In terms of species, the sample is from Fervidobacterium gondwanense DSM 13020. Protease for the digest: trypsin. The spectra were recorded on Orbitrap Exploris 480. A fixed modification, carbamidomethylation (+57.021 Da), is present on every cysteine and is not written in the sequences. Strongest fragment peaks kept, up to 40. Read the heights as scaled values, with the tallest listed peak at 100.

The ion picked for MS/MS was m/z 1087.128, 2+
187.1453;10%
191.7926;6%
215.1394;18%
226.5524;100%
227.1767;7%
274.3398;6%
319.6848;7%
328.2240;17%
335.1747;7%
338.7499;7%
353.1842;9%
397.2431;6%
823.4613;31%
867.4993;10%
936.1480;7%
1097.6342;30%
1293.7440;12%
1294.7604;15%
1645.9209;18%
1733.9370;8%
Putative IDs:
* TLLLSPGPTPVPQEILLEGAK - 0.90
PTMs: none; Molecular formula: C100H169N23O30; Theoretical neutral mass: 2172.2406 Da; Share of listed intensity explained: 37%; Cleavages seen: 4 of 20; Precursor neutral mass: 2172.241 Da; Order taken from the database: T1-L2, L4-S5, P6-T9, P10-K21
Explained peaks:
187.1453;10% "a2"
191.7926;6% "?"
215.1394;18% "b2"
226.5524;100% "?"
227.1767;7% "int(LL)"
274.3398;6% "?"
319.6848;7% "?"
328.2240;17% "b3"
335.1747;7% "?"
338.7499;7% "?"
353.1842;9% "int(PGPT)"
397.2431;6% "?"
823.4613;31% "y16++"
867.4993;10% "?"
936.1480;7% "?"
1097.6342;30% "?"
1293.7440;12% "y12"
1294.7604;15% "?"
1645.9209;18% "y16"
1733.9370;8% "?"